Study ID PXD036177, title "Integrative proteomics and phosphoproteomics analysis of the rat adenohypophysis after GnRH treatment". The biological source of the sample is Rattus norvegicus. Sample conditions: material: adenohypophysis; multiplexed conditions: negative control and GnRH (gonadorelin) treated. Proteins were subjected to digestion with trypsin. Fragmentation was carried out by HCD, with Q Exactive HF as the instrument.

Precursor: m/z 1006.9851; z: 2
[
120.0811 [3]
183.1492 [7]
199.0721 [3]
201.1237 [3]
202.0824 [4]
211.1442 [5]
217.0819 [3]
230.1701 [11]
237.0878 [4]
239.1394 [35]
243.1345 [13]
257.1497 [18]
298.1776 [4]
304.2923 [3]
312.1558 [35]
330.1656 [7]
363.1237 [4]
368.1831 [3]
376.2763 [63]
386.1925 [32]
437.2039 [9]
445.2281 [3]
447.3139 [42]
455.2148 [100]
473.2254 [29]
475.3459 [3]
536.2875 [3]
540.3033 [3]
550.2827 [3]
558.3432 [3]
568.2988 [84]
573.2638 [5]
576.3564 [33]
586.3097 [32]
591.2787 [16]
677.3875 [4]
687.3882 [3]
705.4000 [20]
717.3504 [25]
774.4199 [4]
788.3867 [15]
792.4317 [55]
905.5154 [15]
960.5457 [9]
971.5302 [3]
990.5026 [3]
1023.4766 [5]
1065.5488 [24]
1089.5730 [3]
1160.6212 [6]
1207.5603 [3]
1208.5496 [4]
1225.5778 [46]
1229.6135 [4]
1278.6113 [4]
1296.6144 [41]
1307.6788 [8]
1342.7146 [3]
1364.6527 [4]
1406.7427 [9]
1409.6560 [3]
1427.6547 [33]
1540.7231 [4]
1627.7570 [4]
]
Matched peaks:
376.28	y1 +K[+229.1629]
447.31	y2 +A
576.36	y3 +E
705.40	y4 +E
792.43	y5 +S
905.52	y6 +L
1065.55	y7 +C[+57.0215]
1225.58	y8 +C[+57.0215]
1296.61	y9 +A
1427.65	y10 +M
257.15	b2 +[+42.0106]-TL
386.19	b3 +E
473.23	b4 +S
586.31	b5 +I
717.35	b6 +M
788.39	b7 +A
558.34	y3-H2O
687.39	y4-H2O
774.42	y5-H2O
1207.56	y8-H2O
1208.55	y8-NH3
1278.61	y9-H2O
1409.66	y10-H2O
239.14	b2-H2O
368.18	b3-H2O
455.21	b4-H2O
568.30	b5-H2O
445.23	a4
199.07	internal-ES-H2O
201.12	internal-SI
217.08	internal-ES
243.13	internal-LE
312.16	internal-LES-H2O
330.17	internal-LES
230.17	cleaved tag
Peptide matches:
- [+42.0106]-TLESIMAC[+57.0215]C[+57.0215]LSEEAK[+229.1629], very strong
Chemical formula: C80[13C]4H142N19[15N]O30S3
Monoisotopic mass: 2011.9467 Da
Explained intensity: 85%
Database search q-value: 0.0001
Taxon: Rattus norvegicus
Neutral mass: 2011.956 Da
Residues whose order the peaks leave open: T1-L2